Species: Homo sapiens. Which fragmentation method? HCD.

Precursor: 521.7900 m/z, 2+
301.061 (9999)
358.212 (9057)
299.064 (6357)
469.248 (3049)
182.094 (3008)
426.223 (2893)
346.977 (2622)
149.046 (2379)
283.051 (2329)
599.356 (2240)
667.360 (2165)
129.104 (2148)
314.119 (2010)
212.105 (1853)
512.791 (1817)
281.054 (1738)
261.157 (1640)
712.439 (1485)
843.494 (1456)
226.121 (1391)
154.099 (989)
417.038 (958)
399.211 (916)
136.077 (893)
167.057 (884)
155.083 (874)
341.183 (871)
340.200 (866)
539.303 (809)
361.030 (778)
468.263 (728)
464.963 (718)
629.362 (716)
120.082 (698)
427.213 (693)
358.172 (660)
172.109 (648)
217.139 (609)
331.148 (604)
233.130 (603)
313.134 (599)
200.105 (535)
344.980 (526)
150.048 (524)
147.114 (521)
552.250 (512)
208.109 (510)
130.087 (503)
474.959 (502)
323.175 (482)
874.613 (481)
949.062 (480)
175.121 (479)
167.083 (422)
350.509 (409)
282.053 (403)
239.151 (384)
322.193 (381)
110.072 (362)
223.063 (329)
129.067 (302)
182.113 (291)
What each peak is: 147.114 = y1 | 261.157 = y2 | 358.212 = y3 | 599.356 = y5 | 712.439 = y6 | 200.105 = b2 | 331.148 = b3 | 129.104 = y1-H2O | 130.087 = y1-NH3 | 340.200 = y3-H2O | 341.183 = y3-NH3 | 468.263 = y4-H2O | 469.248 = y4-NH3 | 182.094 = b2-H2O | 313.134 = b3-H2O | 314.119 = b3-NH3 | 426.223 = b4-H2O | 539.303 = b5-H2O | 667.360 = b6-H2O | 172.109 = a2 | 512.791 = precursor-H2O++
Candidates, best first:
* QAMLLQPNK (0.90)
Calculated monoisotopic mass: 1041.5641 Da
Precursor mass error: +1.3 ppm
Share of listed intensity explained: 44%
Cleavages seen: 6 of 8